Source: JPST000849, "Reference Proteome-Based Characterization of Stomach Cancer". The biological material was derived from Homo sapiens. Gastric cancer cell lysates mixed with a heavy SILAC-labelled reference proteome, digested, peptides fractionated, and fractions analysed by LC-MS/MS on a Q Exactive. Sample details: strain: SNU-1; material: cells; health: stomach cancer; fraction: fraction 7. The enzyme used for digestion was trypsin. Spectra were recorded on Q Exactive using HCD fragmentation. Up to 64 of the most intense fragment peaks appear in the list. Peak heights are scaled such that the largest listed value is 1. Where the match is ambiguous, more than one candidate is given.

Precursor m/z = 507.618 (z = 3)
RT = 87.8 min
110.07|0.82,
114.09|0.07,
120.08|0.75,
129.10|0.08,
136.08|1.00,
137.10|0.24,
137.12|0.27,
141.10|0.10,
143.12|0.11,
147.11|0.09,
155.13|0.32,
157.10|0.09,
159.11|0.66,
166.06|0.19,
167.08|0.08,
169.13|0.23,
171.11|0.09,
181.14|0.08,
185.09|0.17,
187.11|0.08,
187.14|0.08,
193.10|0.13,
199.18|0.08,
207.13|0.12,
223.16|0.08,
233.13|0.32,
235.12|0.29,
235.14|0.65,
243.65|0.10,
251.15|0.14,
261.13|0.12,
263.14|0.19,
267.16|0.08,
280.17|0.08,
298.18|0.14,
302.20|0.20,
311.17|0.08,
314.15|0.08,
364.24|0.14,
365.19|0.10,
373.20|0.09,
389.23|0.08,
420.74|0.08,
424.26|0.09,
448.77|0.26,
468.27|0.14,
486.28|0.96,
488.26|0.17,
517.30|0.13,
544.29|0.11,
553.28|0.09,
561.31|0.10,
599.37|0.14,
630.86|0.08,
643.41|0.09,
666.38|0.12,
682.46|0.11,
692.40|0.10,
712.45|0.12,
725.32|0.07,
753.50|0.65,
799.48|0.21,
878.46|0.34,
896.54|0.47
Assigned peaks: 110.07 imm H, 120.08 imm F, 137.12 y1-H2O, 155.13 y1, 233.13 a2, 243.65 y4++, 261.13 b2, 280.17 PSL-H2O internal, 298.18 PSL internal, 302.20 y2, 311.17 b3-CH4SO, 365.19 NIH internal, 389.23 y3, 424.26 b4-CH4SO, 448.77 y8++, 468.27 y4-H2O, 486.28 y4, 488.26 b4, 517.30 y9++, 561.31 b5-CH4SO, 599.37 y5, 630.86 y11++, 712.45 y6, 799.48 y7, 896.54 y8
Top candidate: M(+15.99)LNIHPSLLPSFK(+8.01) - 99%
Modified residues: oxidation on M1 and a heavy SILAC label on K13; Molecular formula: C64[13C]6H113N15[15N]2O18S; Calculated mass: 1519.8312 Da; Explained intensity: 46%; Precursor neutral mass: 1519.832 Da